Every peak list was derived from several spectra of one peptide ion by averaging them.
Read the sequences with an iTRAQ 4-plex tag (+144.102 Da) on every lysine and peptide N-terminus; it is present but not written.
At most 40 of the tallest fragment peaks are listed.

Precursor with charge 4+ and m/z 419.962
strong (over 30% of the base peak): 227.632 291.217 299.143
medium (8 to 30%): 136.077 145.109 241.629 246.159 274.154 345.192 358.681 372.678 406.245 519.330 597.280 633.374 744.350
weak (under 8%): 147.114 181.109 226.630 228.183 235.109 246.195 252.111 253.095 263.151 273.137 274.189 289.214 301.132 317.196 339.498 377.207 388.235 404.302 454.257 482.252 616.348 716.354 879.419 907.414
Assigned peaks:
ion	m/z
y1	291.217
y2	406.245
y3	519.330
y4	633.374
b1	274.154
b2	345.192
b3	482.252
b3++	241.629
b4	597.280
b4++	299.143
b5	744.350
b5++	372.678
b6	907.414
y1-NH3	274.189
y2-H2O	388.235
y4-NH3	616.348
y5-NH3++	377.207
a1	246.159
a3	454.257
a5	716.354
a6	879.419
HN internal	252.111
HD internal	253.095
YH-CO internal	273.137
YH internal	301.132
immonium Y	136.077
whole tag	145.109
Putative peptide: EAHDFYHNLDK (confidence 99%)
Mods: only the fixed ones
Molecular formula: C70[13C]6H109N19[15N]2O22
Theoretical neutral mass: 1675.8198 Da
Bond coverage: 10 of 10
Order not shown by the fragments: none

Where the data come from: The sample derives from Plasmodium falciparum. Fragmented using HCD.